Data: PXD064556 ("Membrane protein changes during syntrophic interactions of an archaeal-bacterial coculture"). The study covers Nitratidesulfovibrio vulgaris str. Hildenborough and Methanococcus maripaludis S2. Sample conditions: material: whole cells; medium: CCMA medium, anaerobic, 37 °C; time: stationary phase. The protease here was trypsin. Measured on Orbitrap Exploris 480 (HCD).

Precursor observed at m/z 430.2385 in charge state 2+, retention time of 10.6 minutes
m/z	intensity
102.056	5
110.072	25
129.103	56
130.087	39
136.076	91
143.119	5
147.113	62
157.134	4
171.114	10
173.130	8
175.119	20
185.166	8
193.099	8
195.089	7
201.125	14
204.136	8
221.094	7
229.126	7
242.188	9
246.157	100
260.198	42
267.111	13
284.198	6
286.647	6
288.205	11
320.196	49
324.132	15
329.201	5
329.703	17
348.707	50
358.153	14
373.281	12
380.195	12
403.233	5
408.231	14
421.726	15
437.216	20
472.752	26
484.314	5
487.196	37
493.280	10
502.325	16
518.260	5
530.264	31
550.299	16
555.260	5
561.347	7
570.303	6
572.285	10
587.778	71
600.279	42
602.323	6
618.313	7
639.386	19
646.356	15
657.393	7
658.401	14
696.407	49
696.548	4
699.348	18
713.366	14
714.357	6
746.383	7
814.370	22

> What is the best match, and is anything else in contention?
- YGHEILK [0.99]

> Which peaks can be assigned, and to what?
147.113 y1, 260.198 y2, 373.281 y3, 502.325 y4, 639.386 y5, 320.196 y5++, 696.407 y6, 348.707 y6++, 221.094 b2, 358.153 b3, 487.196 b4, 600.279 b5, 713.366 b6, 129.103 y1-H2O, 130.087 y1-NH3, 242.188 y2-H2O, 484.314 y4-H2O, 193.099 a2, 572.285 a5, 421.726 parent-NH3++, 195.089 internal-GH, 267.111 internal-HE, 324.132 internal-GHE, 380.195 internal-HEI, 437.216 internal-GHEI, 493.280 internal-HEIL, 102.056 imm. E, 110.072 imm. H, 136.076 imm. Y

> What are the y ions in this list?
y1, y2, y3, y4, y5 and y6.